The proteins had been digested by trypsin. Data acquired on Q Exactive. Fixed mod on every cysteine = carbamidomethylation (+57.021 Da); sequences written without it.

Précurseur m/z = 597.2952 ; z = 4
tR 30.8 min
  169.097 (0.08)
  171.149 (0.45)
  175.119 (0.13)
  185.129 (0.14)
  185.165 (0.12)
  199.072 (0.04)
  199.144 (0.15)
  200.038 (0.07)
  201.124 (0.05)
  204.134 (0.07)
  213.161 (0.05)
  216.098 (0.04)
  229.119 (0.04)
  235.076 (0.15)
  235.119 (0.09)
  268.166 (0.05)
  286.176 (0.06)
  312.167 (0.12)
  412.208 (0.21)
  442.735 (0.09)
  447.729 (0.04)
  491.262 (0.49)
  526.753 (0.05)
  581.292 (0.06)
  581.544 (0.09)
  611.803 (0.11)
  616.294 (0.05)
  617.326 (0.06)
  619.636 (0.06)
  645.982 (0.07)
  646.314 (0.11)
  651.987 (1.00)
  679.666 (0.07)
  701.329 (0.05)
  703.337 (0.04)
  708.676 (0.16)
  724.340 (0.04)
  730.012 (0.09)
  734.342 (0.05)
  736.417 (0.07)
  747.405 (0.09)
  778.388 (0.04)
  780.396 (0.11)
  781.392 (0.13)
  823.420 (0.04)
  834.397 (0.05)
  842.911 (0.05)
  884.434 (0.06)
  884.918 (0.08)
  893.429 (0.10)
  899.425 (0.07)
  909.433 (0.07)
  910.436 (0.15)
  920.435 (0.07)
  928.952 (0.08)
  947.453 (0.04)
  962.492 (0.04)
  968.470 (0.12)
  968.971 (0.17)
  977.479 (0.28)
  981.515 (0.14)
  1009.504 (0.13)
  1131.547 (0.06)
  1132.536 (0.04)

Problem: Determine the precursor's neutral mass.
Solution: The m/z less the proton mass (1.00728), all multiplied by 4, is 2385.152 Da.

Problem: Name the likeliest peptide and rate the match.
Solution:
- VVSM(ox)PATTVFDRQDAEYRER (confidence 99%)

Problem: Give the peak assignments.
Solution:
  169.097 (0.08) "internal PA"
  171.149 (0.45) "a2"
  175.119 (0.13) "y1"
  185.129 (0.14) "?"
  185.165 (0.12) "?"
  199.072 (0.04) "?"
  199.144 (0.15) "b2"
  200.038 (0.07) "?"
  201.124 (0.05) "internal TV"
  204.134 (0.07) "?"
  213.161 (0.05) "?"
  216.098 (0.04) "?"
  229.119 (0.04) "?"
  235.076 (0.15) "internal SM(ox)"
  235.119 (0.09) "?"
  268.166 (0.05) "b3-H2O"
  286.176 (0.06) "b3"
  312.167 (0.12) "y4 2+"
  412.208 (0.21) "y6 2+"
  442.735 (0.09) "?"
  447.729 (0.04) "?"
  491.262 (0.49) "?"
  526.753 (0.05) "?"
  581.292 (0.06) "p-CH4SO 4+"
  581.544 (0.09) "p-CH4SO 4+ iso1"
  611.803 (0.11) "y9 2+"
  616.294 (0.05) "?"
  617.326 (0.06) "?"
  619.636 (0.06) "y15 3+"
  645.982 (0.07) "?"
  646.314 (0.11) "?"
  651.987 (1.00) "y16 3+"
  679.666 (0.07) "?"
  701.329 (0.05) "?"
  703.337 (0.04) "?"
  708.676 (0.16) "?"
  724.340 (0.04) "?"
  730.012 (0.09) "y18 3+"
  734.342 (0.05) "y11-NH3 2+"
  736.417 (0.07) "?"
  747.405 (0.09) "?"
  778.388 (0.04) "?"
  780.396 (0.11) "?"
  781.392 (0.13) "?"
  823.420 (0.04) "?"
  834.397 (0.05) "y13-NH3 2+"
  842.911 (0.05) "y13 2+"
  884.434 (0.06) "y14-H2O 2+"
  884.918 (0.08) "y14-NH3 2+"
  893.429 (0.10) "y14 2+"
  899.425 (0.07) "?"
  909.433 (0.07) "?"
  910.436 (0.15) "?"
  920.435 (0.07) "?"
  928.952 (0.08) "y15 2+"
  947.453 (0.04) "?"
  962.492 (0.04) "?"
  968.470 (0.12) "y16-H2O 2+"
  968.971 (0.17) "y16-NH3 2+"
  977.479 (0.28) "y16 2+"
  981.515 (0.14) "?"
  1009.504 (0.13) "?"
  1131.547 (0.06) "?"
  1132.536 (0.04) "?"

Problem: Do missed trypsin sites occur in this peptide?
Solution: Missed sites: 2, after R12 and R18.

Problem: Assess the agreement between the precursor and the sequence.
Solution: Error +5.6 ppm vs. calculated m/z 597.2919.

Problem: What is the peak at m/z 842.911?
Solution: The annotation at m/z 842.911 is y13 2+, which stands for the last 13 residues (TVFDRQDAEYRER), charge 2+.

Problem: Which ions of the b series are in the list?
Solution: b2 and b3.